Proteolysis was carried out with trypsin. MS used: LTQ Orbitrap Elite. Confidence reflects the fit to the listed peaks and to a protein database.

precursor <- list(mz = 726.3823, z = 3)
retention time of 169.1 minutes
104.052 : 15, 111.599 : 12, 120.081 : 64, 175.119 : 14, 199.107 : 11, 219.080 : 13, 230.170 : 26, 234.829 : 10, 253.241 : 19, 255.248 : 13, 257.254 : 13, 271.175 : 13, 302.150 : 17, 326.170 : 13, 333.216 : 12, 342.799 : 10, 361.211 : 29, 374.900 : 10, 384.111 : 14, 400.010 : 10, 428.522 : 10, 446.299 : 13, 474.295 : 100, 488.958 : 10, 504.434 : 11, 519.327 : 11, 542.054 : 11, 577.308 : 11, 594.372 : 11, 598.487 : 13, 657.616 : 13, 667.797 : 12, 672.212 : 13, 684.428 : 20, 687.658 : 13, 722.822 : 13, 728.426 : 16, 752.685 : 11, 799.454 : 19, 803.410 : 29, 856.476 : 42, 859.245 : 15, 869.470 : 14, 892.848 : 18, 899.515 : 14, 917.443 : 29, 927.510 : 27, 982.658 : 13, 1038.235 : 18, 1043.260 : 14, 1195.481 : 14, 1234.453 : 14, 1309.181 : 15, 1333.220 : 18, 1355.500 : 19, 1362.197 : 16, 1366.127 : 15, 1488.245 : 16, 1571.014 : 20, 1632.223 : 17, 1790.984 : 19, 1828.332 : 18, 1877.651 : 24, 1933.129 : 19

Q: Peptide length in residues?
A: Its length is 18 residues.

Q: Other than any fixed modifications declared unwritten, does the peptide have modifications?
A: Yes (a TMT 6/10/11-plex tag on the N-terminus).

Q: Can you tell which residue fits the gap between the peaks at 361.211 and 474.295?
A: Gap 113.084: leucine or isoleucine (L/I), residue mass 113.084.

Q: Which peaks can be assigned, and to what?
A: [(175.119, "y1"), (577.308, "y5"), (803.410, "y7"), (917.443, "y8"), (361.211, "b1"), (474.295, "b2"), (684.428, "b4"), (799.454, "b5"), (856.476, "b6"), (927.510, "b7"), (271.175, "y2-NH3"), (333.216, "a1"), (446.299, "a2"), (899.515, "a7"), (302.150, "internal GMI"), (326.170, "internal PID"), (104.052, "immonium M"), (120.081, "immonium F"), (230.170, "cleaved tag")]

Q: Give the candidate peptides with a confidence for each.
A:
1. [+229.1629]-MLPIDGAFSVNPETGMIR (near certain)

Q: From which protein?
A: Cadherin domain-containing protein (MGAL_10B071601, A0A8B6GW69), residues 1566 to 1583.

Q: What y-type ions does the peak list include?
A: y1, y5, y7 and y8.

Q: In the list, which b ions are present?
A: b1, b2, b4, b5, b6 and b7.

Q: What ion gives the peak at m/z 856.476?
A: m/z: 856.476 | Ion: b6 | Description: the first 6 residues (MLPIDG), charge 1+